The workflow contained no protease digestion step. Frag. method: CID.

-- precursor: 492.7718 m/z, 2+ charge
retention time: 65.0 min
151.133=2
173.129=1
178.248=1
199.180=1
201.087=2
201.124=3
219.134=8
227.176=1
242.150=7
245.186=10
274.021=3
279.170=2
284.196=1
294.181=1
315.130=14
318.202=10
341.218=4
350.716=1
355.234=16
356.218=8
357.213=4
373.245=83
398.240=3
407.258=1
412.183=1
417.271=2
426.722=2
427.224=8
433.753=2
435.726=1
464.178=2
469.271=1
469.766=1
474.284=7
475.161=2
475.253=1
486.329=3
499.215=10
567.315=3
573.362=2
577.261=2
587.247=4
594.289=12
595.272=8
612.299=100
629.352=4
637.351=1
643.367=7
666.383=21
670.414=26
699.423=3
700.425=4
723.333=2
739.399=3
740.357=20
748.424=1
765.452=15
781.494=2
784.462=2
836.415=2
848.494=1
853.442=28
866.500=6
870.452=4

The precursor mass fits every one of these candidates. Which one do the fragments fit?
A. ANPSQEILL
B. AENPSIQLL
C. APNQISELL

B. Compare the matched b and y ions: 3 for A, 13 for B and 3 for C.

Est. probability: 99%
Assigned peaks: 245.186 [y_2], 373.245 [y_3], 486.329 [y_4], 573.362 [y_5], 670.414 [y_6], 784.462 [y_7], 201.087 [b_2], 315.130 [b_3], 412.183 [b_4], 499.215 [b_5], 612.299 [b_6], 740.357 [b_7], 853.442 [b_8], 227.176 [y_2-H2O], 355.234 [y_3-H2O], 356.218 [y_3-NH3], 594.289 [b_6-H2O], 595.272 [b_6-NH3], 723.333 [b_7-NH3], 836.415 [b_8-NH3], 173.129 [internal-SI-CO], 201.124 [internal-SI], 242.150 [internal-IQ]